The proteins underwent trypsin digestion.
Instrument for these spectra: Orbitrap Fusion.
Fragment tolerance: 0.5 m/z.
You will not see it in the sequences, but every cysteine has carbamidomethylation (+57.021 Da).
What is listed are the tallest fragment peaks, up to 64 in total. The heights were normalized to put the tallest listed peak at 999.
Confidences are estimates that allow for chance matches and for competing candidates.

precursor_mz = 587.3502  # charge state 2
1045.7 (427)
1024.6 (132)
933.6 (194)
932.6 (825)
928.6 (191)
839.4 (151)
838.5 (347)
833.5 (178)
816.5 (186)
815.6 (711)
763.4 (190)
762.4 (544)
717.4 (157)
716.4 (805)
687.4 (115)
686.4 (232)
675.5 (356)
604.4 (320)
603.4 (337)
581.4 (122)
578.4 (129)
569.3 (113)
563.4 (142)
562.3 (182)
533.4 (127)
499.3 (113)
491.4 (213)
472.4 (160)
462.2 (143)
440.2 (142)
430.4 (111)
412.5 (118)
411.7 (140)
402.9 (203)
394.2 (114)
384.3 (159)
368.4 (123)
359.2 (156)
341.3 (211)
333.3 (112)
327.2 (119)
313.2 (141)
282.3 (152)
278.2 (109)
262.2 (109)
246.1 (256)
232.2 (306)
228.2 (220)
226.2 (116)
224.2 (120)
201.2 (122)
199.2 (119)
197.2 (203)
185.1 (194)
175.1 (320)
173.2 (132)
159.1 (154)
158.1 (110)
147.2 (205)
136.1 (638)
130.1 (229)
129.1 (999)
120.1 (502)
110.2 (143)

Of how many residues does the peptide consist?
12 residues.

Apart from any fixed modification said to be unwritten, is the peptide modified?
Negative.

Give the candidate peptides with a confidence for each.
KLGISALGTTGR
Confidence: secure, 99%

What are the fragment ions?
- 158.1: y1-17
- 175.1: y1
- 224.2: b2-18
- 232.2: y2
- 282.3: b3-17
- 333.3: y3
- 384.3: a4
- 394.2: b4-18
- 491.4: y5
- 499.3: b5
- 578.4: prec-18^2+
- 604.4: y6
- 675.5: y7
- 762.4: y8
- 763.4: y8 isotope
- 932.6: y10
- 933.6: y10 isotope
- 1045.7: y11

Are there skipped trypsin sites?
1 (after K1).

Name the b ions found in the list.
b5.